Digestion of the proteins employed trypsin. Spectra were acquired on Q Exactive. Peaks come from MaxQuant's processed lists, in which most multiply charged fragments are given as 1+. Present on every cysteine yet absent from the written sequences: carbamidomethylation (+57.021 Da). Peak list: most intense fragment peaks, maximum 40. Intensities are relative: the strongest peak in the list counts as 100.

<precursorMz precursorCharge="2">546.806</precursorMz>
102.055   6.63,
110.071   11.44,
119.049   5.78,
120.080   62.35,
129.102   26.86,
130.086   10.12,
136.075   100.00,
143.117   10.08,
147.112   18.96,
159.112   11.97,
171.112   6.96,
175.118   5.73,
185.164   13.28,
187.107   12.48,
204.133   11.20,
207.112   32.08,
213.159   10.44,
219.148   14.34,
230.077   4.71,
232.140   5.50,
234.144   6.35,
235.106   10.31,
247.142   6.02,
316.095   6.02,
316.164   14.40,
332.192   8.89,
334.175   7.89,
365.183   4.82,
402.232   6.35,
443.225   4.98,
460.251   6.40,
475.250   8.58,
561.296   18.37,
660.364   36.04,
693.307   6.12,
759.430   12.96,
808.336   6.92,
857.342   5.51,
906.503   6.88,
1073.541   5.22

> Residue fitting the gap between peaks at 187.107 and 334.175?
The step is 147.068; phenylalanine (F) has residue mass 147.068 and matches it.

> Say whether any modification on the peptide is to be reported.
No, none.

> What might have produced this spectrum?
VSFVVTQGQK (prob. 0.90)

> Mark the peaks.
m/z 147.11: y1
m/z 332.19: y3
m/z 460.25: y4
m/z 561.30: y5
m/z 660.36: y6
m/z 759.43: y7
m/z 906.50: y8
m/z 187.11: b2
m/z 334.18: b3
m/z 129.10: y1-H2O
m/z 130.09: y1-NH3
m/z 443.23: y4-NH3
m/z 316.16: b3-H2O
m/z 159.11: a2
m/z 207.11: int. SF-CO
m/z 219.15: int. FV-CO
m/z 235.11: int. SF
m/z 247.14: int. FV
m/z 120.08: immonium F

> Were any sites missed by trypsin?
None present.

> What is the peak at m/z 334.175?
The ion observed at m/z 334.175 is b3. It represents the first 3 residues (VSF), charge 1+.

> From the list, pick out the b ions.
b2 and b3.